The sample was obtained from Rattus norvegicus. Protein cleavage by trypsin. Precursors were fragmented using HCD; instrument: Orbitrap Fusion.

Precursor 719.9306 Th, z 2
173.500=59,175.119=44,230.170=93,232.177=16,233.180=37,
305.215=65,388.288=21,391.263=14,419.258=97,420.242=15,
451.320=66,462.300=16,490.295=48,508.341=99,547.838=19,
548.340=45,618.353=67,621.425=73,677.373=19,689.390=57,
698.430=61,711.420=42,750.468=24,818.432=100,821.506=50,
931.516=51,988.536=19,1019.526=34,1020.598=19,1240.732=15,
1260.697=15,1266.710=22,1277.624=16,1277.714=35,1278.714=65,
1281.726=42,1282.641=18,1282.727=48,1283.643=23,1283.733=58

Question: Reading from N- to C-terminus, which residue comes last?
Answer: Lysine, i.e. K.

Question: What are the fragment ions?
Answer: 451.320 (y1 +K[TMTpro]); 508.341 (y2 +G); 621.425 (y3 +L); 750.468 (y4 +E); 821.506 (y5 +A); 1020.598 (y7 +AQ); 419.258 (b1 +[TMTpro]-N); 490.295 (b2 +A); 618.353 (b3 +Q); 689.390 (b4 +A); 818.432 (b5 +E); 931.516 (b6 +L); 988.536 (b7 +G); 391.263 (a1); 462.300 (a2); 711.420 (precursor-NH3++); 305.215 (cleaved tag)

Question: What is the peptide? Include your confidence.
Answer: [TMTpro]-NAQAELGK[TMTpro], probability 0.99

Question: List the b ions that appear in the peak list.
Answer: b1, b2, b3, b4, b5, b6 and b7.

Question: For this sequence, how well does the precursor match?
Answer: A theoretical m/z of 719.9291 puts the error at +2.1 ppm.

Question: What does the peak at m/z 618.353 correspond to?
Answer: The peak at m/z 618.353 is b3: the first 3 residues (NAQ), charge 1+.